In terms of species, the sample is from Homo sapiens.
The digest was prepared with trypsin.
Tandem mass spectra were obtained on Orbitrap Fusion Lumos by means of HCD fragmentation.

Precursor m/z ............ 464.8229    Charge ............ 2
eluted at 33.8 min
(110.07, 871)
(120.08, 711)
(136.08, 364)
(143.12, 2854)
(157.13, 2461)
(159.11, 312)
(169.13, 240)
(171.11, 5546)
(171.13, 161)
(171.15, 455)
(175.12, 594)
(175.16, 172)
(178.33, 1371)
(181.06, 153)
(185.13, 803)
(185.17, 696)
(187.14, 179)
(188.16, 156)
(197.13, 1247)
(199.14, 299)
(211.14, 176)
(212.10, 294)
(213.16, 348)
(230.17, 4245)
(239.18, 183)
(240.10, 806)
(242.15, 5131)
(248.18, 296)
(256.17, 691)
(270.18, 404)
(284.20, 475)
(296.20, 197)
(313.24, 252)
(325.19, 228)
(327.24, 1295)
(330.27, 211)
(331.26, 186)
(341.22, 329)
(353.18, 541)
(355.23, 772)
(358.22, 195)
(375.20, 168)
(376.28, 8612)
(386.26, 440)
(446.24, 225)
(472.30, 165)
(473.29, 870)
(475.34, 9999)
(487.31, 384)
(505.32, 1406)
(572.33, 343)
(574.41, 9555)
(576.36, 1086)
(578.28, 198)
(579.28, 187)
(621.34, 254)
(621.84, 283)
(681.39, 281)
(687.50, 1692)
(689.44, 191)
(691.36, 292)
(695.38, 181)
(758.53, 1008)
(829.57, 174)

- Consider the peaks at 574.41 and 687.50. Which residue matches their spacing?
  The residue mass of leucine or isoleucine (L/I) is 113.08, which matches the gap of 113.09.

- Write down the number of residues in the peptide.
  Number of residues: 7.

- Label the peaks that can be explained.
  376.28	y(1)
475.34	y(2)
574.41	y(3)
687.50	y(4)
758.53	y(5)
829.57	y(6)
171.11	b(2)
242.15	b(3)
355.23	b(4)
143.12	a(2)
327.24	a(4)
157.13	internal AI-CO
171.15	internal VV-CO
185.13	internal AI
185.17	internal IV-CO
199.14	internal VV
213.16	internal IV
256.17	internal AAI
284.20	internal AIV
230.17	tag ion

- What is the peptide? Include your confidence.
  1. VAAIVVK[+229.1629]: confident, 99%

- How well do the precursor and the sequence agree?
  Against the calculated m/z of 464.8233, the error is -0.8 ppm.

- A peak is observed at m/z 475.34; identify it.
  m/z 475.34 represents y(2), namely the last 2 residues (VK), charge 1+.